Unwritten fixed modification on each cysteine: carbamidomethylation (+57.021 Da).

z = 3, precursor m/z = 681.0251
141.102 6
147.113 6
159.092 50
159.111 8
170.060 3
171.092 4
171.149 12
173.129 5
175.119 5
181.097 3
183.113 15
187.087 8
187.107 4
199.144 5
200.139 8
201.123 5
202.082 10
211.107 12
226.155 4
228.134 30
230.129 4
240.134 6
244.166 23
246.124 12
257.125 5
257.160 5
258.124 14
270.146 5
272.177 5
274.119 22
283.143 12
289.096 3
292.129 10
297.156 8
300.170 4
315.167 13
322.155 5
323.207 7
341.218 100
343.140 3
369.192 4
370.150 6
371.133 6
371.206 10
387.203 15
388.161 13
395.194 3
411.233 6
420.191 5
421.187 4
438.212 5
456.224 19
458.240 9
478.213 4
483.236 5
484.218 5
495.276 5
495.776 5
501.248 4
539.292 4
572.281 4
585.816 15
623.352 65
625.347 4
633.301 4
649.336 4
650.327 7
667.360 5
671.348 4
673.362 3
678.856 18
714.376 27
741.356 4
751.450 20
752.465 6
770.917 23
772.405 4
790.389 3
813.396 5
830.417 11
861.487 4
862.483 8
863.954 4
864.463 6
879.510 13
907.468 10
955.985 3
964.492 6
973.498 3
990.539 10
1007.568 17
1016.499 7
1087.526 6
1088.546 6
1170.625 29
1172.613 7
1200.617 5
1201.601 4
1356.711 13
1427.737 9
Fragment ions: y1 147.113, y2 244.166, y3 341.218, y6 623.352, y7 751.450, y8 879.510, y9 1007.568, y10 1170.625, y10^2 585.816, y11 1356.711, y11^2 678.856, y12 1427.737, y12^2 714.376, y13^2 770.917, b2 201.123, y2-H2O 226.155, y3-H2O 323.207, y8-NH3 862.483, y9-NH3 990.539, y9-NH3^2 495.776, b2-H2O 183.113, b3-H2O 240.134, a2 173.129, internal AW-CO 230.129, internal QQ 257.125, internal QK 257.160, internal AW 258.124, internal PGQ 283.143, internal YQ 292.129, internal LAW 371.206, internal QKPG 411.233, internal YQQ 420.191, internal AWY 421.187, immonium W 159.092
Ranking:
1. SIGNELAWYQQKPGQPPK | 0.95
Elemental formula: C93H141N25O27
Precursor mass error: +5.2 ppm
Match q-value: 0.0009
Residues the ladder does not order: S1-I2, G3-E5, P13-Q15

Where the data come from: Sample origin: Homo sapiens. The digestion used trypsin. The fragmentation method was HCD, and the measurements were made on Q Exactive.